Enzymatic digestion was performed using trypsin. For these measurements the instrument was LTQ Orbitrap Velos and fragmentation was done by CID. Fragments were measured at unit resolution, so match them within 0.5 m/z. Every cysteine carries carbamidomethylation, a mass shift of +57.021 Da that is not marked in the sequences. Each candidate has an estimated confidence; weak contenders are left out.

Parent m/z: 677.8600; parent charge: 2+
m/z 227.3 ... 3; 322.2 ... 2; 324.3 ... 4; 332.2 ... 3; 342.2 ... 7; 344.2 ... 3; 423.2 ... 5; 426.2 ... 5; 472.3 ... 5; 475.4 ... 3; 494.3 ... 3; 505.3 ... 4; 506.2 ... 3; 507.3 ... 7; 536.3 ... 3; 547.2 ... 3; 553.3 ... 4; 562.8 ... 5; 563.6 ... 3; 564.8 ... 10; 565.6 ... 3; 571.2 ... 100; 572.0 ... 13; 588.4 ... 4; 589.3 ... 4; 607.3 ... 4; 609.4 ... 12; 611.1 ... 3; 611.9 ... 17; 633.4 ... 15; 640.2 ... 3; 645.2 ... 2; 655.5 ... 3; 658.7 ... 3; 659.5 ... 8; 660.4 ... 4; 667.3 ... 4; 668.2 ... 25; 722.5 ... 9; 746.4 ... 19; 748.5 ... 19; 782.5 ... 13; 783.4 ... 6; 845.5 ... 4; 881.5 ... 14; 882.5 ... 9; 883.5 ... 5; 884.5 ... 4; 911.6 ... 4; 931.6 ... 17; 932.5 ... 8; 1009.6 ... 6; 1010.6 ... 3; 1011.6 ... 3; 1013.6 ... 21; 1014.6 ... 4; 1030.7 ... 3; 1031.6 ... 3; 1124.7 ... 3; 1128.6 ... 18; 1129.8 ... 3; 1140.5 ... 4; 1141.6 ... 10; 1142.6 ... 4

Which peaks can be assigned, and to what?
y4 (505.3), y6 +GA (633.4), y7 +I (746.4), y8 +V (845.5), y10 +PA (1013.6), y11 +D (1128.6), y11^2 (564.8), b2 +IL (227.3), b3 +D (342.2), b6 +PAV (609.4), b7 +I (722.5), b3-18 (324.3), y10 isotope (1014.6), y11 isotope (1129.8)

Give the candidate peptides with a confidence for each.
ILDPAVIGAEHYG, firm, 99%

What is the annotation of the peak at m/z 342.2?
The peak at m/z 342.2 is the ion b3, which here means the first 3 residues (ILD), charge 1+.